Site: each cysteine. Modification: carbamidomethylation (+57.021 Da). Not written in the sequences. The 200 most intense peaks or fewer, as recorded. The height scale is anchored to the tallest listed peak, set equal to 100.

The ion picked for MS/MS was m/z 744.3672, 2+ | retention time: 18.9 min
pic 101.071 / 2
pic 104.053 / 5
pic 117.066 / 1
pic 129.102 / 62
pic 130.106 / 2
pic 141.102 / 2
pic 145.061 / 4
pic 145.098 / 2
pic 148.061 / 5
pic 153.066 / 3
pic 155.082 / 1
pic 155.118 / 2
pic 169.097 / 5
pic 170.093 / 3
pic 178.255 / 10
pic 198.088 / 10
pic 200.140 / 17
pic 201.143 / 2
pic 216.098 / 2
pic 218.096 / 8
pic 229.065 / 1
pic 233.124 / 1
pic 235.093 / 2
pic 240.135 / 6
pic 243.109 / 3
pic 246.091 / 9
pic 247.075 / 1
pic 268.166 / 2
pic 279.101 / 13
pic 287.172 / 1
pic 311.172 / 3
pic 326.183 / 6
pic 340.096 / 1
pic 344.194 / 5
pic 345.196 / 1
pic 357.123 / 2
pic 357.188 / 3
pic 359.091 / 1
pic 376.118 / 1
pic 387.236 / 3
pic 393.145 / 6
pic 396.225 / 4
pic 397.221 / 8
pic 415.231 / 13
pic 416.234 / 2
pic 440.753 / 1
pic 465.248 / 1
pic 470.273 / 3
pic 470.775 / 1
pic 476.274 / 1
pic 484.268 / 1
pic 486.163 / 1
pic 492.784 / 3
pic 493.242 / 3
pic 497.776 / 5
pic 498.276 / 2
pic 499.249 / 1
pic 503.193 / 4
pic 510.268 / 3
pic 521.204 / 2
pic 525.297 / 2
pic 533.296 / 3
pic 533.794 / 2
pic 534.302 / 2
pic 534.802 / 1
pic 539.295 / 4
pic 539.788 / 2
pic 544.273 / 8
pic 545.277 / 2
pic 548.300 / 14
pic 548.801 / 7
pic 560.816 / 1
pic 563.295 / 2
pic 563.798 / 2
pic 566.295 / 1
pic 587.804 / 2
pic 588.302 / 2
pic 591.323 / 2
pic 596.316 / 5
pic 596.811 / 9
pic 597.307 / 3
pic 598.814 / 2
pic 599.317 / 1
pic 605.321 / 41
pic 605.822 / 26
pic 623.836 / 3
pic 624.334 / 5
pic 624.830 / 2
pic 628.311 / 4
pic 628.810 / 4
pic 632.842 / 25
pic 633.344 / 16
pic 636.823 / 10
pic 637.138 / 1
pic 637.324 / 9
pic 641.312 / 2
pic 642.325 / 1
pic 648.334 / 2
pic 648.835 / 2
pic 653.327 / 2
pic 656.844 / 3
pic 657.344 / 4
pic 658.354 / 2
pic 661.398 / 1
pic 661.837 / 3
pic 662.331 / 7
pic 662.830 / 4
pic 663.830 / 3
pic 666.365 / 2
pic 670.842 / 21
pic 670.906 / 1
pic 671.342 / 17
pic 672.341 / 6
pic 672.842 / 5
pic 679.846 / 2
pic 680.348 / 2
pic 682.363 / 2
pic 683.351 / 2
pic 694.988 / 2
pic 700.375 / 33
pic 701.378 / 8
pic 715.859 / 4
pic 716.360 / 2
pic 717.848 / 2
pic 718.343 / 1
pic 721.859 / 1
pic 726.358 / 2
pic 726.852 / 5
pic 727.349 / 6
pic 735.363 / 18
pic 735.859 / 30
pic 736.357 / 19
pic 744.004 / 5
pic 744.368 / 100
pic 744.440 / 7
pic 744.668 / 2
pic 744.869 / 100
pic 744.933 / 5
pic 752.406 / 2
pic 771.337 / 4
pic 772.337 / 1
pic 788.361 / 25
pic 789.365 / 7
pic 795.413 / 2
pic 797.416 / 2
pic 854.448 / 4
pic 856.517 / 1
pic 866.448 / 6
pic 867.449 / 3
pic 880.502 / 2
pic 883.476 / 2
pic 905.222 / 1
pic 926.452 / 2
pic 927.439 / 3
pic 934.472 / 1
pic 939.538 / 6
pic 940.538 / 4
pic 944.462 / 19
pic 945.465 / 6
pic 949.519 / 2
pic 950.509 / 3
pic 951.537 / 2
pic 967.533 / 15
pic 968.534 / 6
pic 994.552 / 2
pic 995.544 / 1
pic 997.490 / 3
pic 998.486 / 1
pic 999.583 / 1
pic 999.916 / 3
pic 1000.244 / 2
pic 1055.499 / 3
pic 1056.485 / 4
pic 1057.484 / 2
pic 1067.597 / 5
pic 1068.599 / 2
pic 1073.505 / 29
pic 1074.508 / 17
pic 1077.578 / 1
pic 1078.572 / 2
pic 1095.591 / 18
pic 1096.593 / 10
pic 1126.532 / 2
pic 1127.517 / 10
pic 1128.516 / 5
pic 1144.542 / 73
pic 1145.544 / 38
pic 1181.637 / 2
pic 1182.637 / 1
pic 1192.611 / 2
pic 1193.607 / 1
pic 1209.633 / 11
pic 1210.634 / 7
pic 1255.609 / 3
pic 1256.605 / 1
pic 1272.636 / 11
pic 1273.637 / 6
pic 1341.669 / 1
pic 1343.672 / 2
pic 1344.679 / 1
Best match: GSAKAERPGLQNME
Confidence: almost certain
Could also be: -
Modified residues: none
Chemical formula: C60H102N20O22S
Calculated mass: 1486.7198 Da
Cleavages seen: 12 of 13
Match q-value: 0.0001
Protein match: LLGL scribble cell polarity complex component 2 (LLGL2, Q6P1M3)
Residues: 679-692
Precursor neutral mass: 1486.720 Da
Residues whose order the peaks leave open: P8-G9
Assignments: 101.071 imm. Q, 104.053 imm. M, 117.066 a2+, 145.061 b2+, 148.061 y1+, 155.082 internal PG, 198.088 b3-H2O+, 200.140 internal AK, 201.143 internal AK iso1, 216.098 b3+, 218.096 internal NM-CO, 243.109 internal QN, 246.091 internal NM, 268.166 internal PGL, 279.101 y2+, 287.172 internal SAK, 326.183 b4-H2O+, 344.194 b4+, 345.196 b4+ iso1, 357.188 internal AER, 376.118 y3-NH3+, 387.236 a5+, 393.145 y3+, 396.225 internal PGLQ, 397.221 b5-H2O+, 415.231 b5+, 416.234 b5+ iso1, 484.268 b10++, 503.193 y4-H2O+, 510.268 internal PGLQN, 521.204 y4+, 539.295 b11-H2O++, 539.788 b11-NH3++, 544.273 b6+, 545.277 b6+ iso1, 548.300 b11++, 548.801 b11++ iso1, 596.316 b12-H2O++, 596.811 b12-NH3++, 597.307 b12-NH3++ iso1, 605.321 b12++, 605.822 b12++ iso1, 628.311 y11-NH3++, 628.810 y11-NH3++ iso1, 636.823 y11++, 637.324 y11++ iso1, 641.312 internal PGLQNM, 661.837 b13-H2O++, 662.331 b13-NH3++, 662.830 b13-NH3++ iso1, 670.842 b13++, 671.342 b13++ iso1, 682.363 b7-H2O+, 683.351 b7-NH3+, 700.375 b7+, 701.378 b7+ iso1, 715.859 y13++, 716.360 y13++ iso1, 735.363 precursor-H2O++, 735.859 precursor-NH3++, 736.357 precursor-NH3++ iso1, 744.368 precursor++, 744.869 precursor++ iso1, 771.337 y7-NH3+, 772.337 y7-NH3+ iso1, 788.361 y7+, 789.365 y7+ iso1, 854.448 b9+, 926.452 y8-H2O+, 927.439 y8-NH3+, 939.538 a10+, 940.538 a10+ iso1, 944.462 y8+, 945.465 y8+ iso1, 949.519 b10-H2O+, 950.509 b10-NH3+, 967.533 b10+, 968.534 b10+ iso1, 1055.499 y9-H2O+, 1056.485 y9-NH3+, 1057.484 y9-NH3+ iso1, 1067.597 a11+, 1068.599 a11+ iso1, 1073.505 y9+, 1074.508 y9+ iso1, 1077.578 b11-H2O+, 1078.572 b11-NH3+, 1095.591 b11+, 1096.593 b11+ iso1, 1126.532 y10-H2O+, 1127.517 y10-NH3+, 1128.516 y10-NH3+ iso1, 1144.542 y10+, 1145.544 y10+ iso1, 1181.637 a12+, 1182.637 a12+ iso1, 1192.611 b12-NH3+, 1193.607 b12-NH3+ iso1, 1209.633 b12+, 1210.634 b12+ iso1, 1255.609 y11-NH3+, 1256.605 y11-NH3+ iso1, 1272.636 y11+, 1273.637 y11+ iso1, 1343.672 y12+, 1344.679 y12+ iso1

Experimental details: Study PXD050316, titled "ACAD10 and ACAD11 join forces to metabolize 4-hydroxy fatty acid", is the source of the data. Species sampled: Homo sapiens. Sample conditions: material: cell lysate affinity pull-down; extract: anti-HA pull-down. Cleavage enzyme: Glu-C. Measured on Orbitrap Fusion Lumos (HCD).